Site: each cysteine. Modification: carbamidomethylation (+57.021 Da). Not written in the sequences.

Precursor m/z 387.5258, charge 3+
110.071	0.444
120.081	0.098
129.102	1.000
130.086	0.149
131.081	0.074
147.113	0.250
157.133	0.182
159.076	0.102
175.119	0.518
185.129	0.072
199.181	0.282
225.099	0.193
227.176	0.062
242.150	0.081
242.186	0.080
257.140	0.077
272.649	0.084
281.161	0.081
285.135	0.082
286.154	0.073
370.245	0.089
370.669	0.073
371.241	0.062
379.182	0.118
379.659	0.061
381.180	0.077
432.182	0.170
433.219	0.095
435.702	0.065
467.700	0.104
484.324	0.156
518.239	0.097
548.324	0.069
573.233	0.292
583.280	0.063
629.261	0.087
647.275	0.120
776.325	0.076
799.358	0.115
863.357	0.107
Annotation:
- 147.113: y1+ +K
- 381.180: y3+ +M[Oxidation]S
- 518.239: y4+ +H
- 776.325: y6+ +EE
- 863.357: y7+ +S
- 432.182: y7++
- 467.700: y8++ +A
- 227.176: b2+ +LL
- 129.102: y1-H2O+
- 130.086: y1-NH3+
- 583.280: y5-CH4SO+
- 379.659: y6-H2O++
- 799.358: y7-CH4SO+
- 435.702: y8-CH4SO++
- 199.181: a2+
- 110.071: imm H
Call: LLASEEHM[Oxidation]SK
Confidence: firm
Mods: oxidation on M8 | Mass error: +1.1 ppm | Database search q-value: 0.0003 | Precursor neutral mass: 1159.556 Da | Residues the ladder does not order: M8-S9

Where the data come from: Enzyme: trypsin. Instrument: Orbitrap Exploris 480; fragmentation: HCD.